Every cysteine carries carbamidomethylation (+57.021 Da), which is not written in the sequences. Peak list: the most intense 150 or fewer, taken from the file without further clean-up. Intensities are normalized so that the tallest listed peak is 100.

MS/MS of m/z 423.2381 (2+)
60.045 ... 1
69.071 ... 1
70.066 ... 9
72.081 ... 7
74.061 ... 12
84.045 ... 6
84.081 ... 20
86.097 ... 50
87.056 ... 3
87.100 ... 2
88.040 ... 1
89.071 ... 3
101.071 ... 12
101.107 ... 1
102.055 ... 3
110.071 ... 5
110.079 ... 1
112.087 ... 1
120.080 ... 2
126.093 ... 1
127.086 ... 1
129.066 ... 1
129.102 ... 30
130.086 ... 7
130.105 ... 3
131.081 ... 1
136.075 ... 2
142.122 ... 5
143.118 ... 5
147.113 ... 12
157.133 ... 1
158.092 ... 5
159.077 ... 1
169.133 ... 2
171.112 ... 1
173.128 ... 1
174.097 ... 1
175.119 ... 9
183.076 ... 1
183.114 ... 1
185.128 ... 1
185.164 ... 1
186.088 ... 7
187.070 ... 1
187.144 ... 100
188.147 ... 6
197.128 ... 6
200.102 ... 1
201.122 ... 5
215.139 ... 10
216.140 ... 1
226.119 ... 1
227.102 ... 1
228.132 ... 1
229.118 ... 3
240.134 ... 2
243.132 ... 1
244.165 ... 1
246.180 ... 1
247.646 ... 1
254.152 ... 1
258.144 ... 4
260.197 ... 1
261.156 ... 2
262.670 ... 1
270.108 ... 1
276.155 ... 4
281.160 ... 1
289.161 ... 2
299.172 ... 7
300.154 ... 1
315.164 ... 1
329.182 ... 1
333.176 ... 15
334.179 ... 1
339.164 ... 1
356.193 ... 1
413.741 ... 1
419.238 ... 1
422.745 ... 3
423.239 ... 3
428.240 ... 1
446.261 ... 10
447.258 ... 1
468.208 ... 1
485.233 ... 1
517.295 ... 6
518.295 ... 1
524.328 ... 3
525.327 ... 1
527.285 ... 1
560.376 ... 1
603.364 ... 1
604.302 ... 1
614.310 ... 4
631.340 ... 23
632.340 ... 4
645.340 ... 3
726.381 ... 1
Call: TINALGEK
Match confidence: confident, 99%
Modified residues: none | Formula: C36H64N10O13 | Monoisotopic mass: 844.4654 Da | Precursor error: -4.5 ppm | Matched intensity: 77% | Backbone bonds with an ion: 6 of 7 | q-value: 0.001
Fragment ions:
  74.061 a(1)
  84.045 imm(E-H2O)
  84.081 imm(K-NH3)
  86.097 imm(L/I)
  87.056 imm(N)
  87.100 imm(L/I) iso1
  101.107 imm(K)
  102.055 imm(E)
  129.102 y(1)-H2O
  130.086 y(1)-NH3
  130.105 y(1)-H2O iso1
  143.118 internal-LG-CO
  147.113 y(1)
  157.133 internal-AL-CO
  158.092 internal-NA-CO
  159.077 internal-GE-CO
  171.112 internal-LG
  185.128 internal-AL
  186.088 internal-NA
  187.070 internal-GE
  187.144 a(2)
  188.147 a(2) iso1
  197.128 b(2)-H2O
  215.139 b(2)
  216.140 b(2) iso1
  228.132 internal-IN
  258.144 y(2)-H2O
  276.155 y(2)
  299.172 internal-INA
  300.154 internal-LGE
  315.164 y(3)-H2O
  329.182 b(3)
  333.176 y(3)
  334.179 y(3) iso1
  356.193 internal-NALG
  423.239 precursor++
  446.261 y(4)
  517.295 y(5)
  518.295 y(5) iso1
  614.310 y(6)-NH3
  631.340 y(6)
  632.340 y(6) iso1

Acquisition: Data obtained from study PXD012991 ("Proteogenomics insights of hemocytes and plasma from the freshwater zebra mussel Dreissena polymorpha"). The sample under study is from Dreissena polymorpha. The digestion used trypsin. Measurements were performed with Q Exactive as the instrument.